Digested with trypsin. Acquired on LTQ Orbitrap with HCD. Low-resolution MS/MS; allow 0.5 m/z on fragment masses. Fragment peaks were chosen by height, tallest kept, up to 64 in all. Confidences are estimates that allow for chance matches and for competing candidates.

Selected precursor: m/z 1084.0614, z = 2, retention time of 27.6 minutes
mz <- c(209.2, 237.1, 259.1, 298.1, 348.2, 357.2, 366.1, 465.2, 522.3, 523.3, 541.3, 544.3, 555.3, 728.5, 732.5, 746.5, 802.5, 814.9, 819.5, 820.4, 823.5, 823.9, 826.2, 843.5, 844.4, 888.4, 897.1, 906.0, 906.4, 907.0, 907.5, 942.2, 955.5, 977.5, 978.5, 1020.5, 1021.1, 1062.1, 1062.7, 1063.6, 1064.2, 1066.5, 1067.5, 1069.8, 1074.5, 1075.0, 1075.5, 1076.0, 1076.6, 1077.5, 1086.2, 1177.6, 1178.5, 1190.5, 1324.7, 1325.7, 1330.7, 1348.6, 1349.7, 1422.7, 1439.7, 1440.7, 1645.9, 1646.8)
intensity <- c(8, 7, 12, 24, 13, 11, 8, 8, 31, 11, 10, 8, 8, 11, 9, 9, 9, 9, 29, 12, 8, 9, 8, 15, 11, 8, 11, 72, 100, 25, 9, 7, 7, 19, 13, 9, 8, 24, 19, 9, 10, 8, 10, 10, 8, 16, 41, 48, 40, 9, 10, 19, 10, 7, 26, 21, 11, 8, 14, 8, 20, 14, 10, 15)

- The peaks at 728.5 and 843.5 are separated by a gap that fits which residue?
  Spacing 115.0 -> aspartate (D), residue mass 115.0.

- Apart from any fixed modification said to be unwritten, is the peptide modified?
  No, nothing to report.

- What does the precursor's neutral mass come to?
  Evaluating 2 × (m/z − 1.00728) gives 2166.108 Da.

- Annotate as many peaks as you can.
  y8+: 906.4
y16++: 906.0
parent-NH3++: 1076.0
parent-H2O++: 1075.5
y10+: 1076.6
y4+: 522.3
y7+: 819.5
y12+: 1324.7
y12+ isotope: 1325.7
y13+: 1439.7
y9+: 977.5
y11+: 1177.6
b7+: 843.5
y13+ isotope: 1440.7
y9+ isotope: 978.5
y2-NH3+: 259.1
y7+ isotope: 820.4
b16++ or y16-H2O++: 897.1
y4+ isotope: 523.3
b12-H2O+: 1330.7
b3+: 357.2
b6+: 728.5
b15+: 1645.9
y11+ isotope: 1178.5
y18++: 1020.5
y10+ isotope: 1077.5
y7-NH3+: 802.5
b15++: 823.5
b12+: 1348.6
a5+: 544.3
y13-NH3+: 1422.7
b9-NH3+: 1074.5
y8-H2O+: 888.4
b7-NH3+: 826.2
b5-NH3+: 555.3
b10+: 1190.5

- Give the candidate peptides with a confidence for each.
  {"KIDSQRDFTVASPAEFVTR": "99%"}

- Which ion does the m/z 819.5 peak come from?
  Ion: y7+. m/z: 819.5. Corresponds to the last 7 residues (PAEFVTR), charge 1+.

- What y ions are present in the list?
  y4, y7, y8, y9, y10, y11, y12, y13, y16 and y18.

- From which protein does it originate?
  Acetyl-CoA carboxylase 1 (ACACA, Q13085), residues 93 to 111.

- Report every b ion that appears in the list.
  b3, b6, b7, b10, b12 and b15.